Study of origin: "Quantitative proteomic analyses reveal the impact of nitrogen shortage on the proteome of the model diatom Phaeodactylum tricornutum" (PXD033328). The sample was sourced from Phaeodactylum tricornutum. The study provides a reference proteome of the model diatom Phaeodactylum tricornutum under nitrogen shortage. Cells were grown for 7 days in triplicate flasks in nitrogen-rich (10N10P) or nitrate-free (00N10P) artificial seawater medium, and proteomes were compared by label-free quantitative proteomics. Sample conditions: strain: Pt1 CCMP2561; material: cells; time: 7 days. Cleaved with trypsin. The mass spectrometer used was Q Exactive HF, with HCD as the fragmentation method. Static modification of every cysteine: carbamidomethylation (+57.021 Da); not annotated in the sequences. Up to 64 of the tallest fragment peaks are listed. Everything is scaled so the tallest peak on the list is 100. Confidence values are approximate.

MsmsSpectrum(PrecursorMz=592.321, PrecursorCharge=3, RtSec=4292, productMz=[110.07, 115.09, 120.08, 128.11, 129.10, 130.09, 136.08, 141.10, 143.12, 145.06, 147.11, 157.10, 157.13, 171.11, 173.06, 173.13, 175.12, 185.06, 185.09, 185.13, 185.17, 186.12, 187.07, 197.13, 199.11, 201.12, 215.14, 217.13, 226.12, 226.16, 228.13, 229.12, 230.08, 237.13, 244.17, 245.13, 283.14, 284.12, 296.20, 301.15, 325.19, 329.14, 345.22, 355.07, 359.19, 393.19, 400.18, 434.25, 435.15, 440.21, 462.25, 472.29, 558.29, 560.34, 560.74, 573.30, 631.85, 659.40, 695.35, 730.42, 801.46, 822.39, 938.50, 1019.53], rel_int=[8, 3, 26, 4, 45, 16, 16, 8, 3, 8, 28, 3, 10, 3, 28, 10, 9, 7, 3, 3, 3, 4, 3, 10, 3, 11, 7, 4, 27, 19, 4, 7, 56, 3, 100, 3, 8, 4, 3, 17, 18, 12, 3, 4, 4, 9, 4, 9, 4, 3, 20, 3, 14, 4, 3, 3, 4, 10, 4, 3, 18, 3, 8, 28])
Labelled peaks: imm H 110.07, imm F 120.08, y1-H2O 129.10, y1-NH3 130.09, internal VA-CO 143.12, a2 145.06, y1 147.11, internal GV 157.10, internal AI-CO 157.13, internal VA 171.11, b2 173.06, internal AI 185.13, internal PV 197.13, internal PQ 226.12, y2-H2O 226.16, internal QV 228.13, b3 230.08, internal VH 237.13, y2 244.17, internal PVV 296.20, a4 301.15, internal PQV 325.19, b4 329.14, y3 359.19, b5 400.18, internal PQVH 462.25, internal PVVFD 558.29, y11^2+ 631.85, y7 801.46, y8 938.50
Ranking:
* DGGVAIPQVHPVVFDPK (0.99)
Modifications: none
Elemental formula: C82H127N21O23
Theoretical neutral mass: 1773.9414 Da
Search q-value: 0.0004
Protein match: Carbonic anhydrase (ptca2, Q5W8G5)
Species: Phaeodactylum tricornutum
Neutral mass: 1773.941 Da